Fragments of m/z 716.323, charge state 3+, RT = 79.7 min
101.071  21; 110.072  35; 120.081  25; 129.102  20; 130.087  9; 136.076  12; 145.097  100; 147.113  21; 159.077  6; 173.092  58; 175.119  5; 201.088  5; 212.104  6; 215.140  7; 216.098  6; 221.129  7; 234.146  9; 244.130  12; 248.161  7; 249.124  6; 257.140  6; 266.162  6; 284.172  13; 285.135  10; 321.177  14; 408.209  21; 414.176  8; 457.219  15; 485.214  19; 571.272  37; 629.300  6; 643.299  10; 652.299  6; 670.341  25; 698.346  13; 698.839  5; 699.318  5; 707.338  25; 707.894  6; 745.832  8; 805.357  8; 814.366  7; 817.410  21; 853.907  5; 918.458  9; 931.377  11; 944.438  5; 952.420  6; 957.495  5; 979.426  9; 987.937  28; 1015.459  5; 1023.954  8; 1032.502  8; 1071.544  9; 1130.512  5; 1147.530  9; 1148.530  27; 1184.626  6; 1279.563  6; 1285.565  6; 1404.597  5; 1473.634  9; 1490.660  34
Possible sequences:
* TAAEFHPNSC(+57.02)NTFVYSSSK - 99%
Modifications: carbamidomethylation on C10; Elemental formula: C93H135N25O32S; Calculated monoisotopic mass: 2145.9426 Da; Share of listed intensity explained: 70%; Backbone bonds with an ion: 14 of 18; Protein match: Serine/threonine-protein phosphatase 2A 55 kDa regulatory subunit B alpha isoform (PPP2R2A, P63151); Residues: 230-248; Observed mass: 2145.947 Da
Identified fragments: 147.11 = y1; 234.15 = y2; 321.18 = y3; 408.21 = y4; 571.27 = y5; 670.34 = y6; 817.41 = y7; 918.46 = y8; 1032.50 = y9; 1279.56 = y11; 1490.66 = y13; 745.83 = y13(2+); 814.37 = y14(2+); 952.42 = y16(2+); 987.94 = y17(2+); 173.09 = b2; 244.13 = b3; 129.10 = y1-18; 130.09 = y1-17; 1473.63 = y13-17; 805.36 = y14-18(2+); 979.43 = y17-17(2+); 145.10 = a2; 201.09 = internal-AE; 212.10 = internal-PN; 216.10 = internal-NT; 221.13 = internal-TF-28; 249.12 = internal-TF; 257.14 = internal-FH-28; 285.14 = internal-FH; 414.18 = internal-EFH; 485.21 = internal-AEFH; 110.07 = immonium H; 120.08 = immonium F; 136.08 = immonium Y

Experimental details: Organism of origin: Homo sapiens. Conditions of this sample: material: stimulated saliva; extract: LysC and trypsin digest; method: nano-LC C18 reversed phase, Q Exactive HF, top12 DDA HCD. How were the ions fragmented? By HCD.